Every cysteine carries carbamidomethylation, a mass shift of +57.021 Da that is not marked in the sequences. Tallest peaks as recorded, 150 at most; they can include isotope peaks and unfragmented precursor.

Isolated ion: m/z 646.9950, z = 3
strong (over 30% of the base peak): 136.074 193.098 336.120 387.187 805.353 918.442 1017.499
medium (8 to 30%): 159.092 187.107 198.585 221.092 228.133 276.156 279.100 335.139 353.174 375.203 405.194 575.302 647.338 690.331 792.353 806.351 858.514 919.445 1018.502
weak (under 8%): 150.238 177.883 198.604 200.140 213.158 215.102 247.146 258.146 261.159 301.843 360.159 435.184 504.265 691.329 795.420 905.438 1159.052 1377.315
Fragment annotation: [(276.156, "y2 +EK"), (405.194, "y3 +E"), (504.265, "y4 +V"), (575.302, "y5 +A"), (690.331, "y6 +D"), (805.353, "y7 +D"), (918.442, "y8 +L"), (1017.499, "y9 +V"), (221.092, "b2 +GY"), (336.120, "b3 +D"), (435.184, "b4 +V"), (258.146, "y2-18"), (387.187, "y3-18"), (792.353, "b7-17"), (905.438, "b8-17"), (193.098, "a2"), (187.107, "internal DV-28"), (200.140, "internal LN-28"), (213.158, "internal IV"), (215.102, "internal DV"), (228.133, "internal LN"), (247.146, "internal VF"), (261.159, "internal FL"), (279.100, "internal YD"), (375.203, "internal FLN"), (136.074, "Imm-Y"), (691.329, "y6 M+1"), (806.351, "y7 M+1"), (919.445, "y8 M+1"), (1018.502, "y9 M+1")]
Interpretation: GYDVFLNIVLDDAVEEK
Reliability: 0.99
Monoisotopic mass: 1937.9622 Da; Protein's organism: Sordaria macrospora

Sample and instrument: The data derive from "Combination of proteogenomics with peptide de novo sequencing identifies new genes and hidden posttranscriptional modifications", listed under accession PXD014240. The sample material stems from Sordaria macrospora. Recorded for this sample: strain: R19027 (wild type); genotype: wild type; genome: PRJNA391581; material: mycelium; time: 7 days; medium: BMM liquid medium; method: trypsin digestion, pH 8. The protease here was trypsin.